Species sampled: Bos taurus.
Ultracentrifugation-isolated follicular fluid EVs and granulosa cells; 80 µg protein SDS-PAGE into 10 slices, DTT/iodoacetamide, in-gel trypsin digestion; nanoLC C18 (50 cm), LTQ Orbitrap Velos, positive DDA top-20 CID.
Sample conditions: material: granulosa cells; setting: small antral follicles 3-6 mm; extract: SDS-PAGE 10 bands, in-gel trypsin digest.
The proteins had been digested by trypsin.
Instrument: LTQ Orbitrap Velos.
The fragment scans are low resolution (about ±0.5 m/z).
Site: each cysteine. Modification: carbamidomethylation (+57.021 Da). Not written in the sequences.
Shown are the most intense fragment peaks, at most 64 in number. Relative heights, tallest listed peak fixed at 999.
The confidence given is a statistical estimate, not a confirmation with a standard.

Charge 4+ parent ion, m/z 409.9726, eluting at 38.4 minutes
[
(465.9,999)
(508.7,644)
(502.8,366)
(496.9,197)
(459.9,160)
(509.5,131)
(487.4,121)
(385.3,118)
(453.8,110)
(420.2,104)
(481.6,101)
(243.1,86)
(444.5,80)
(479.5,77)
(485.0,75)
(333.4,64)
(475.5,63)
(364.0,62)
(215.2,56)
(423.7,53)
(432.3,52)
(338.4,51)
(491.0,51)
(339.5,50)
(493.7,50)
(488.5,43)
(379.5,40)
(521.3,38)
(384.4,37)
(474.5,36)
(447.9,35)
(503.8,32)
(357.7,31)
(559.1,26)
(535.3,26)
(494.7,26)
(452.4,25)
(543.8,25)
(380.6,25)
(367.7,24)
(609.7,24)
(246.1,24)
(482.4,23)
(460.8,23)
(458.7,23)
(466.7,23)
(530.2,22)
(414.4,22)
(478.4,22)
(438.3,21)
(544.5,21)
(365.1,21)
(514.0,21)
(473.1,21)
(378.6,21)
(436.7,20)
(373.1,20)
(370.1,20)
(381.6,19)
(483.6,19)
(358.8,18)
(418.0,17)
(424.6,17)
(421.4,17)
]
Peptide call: IETM[Oxidation]REKVLTSSAR - confident
Mods: oxidation on M4 | Molecular formula: C67H121N21O24S | Calculated monoisotopic mass: 1635.8614 Da | Explained intensity: 39% | Cleavages seen: 5 of 13 | Species: Bos taurus | Neutral mass: 1635.861 Da | Residues the ladder does not order: T3-L9, A13-R14
Fragment ions:
465.9	y12³⁺
508.7	y13³⁺
420.2	y4
243.1	b2
521.3	y5
246.1	y2
421.4	y4+i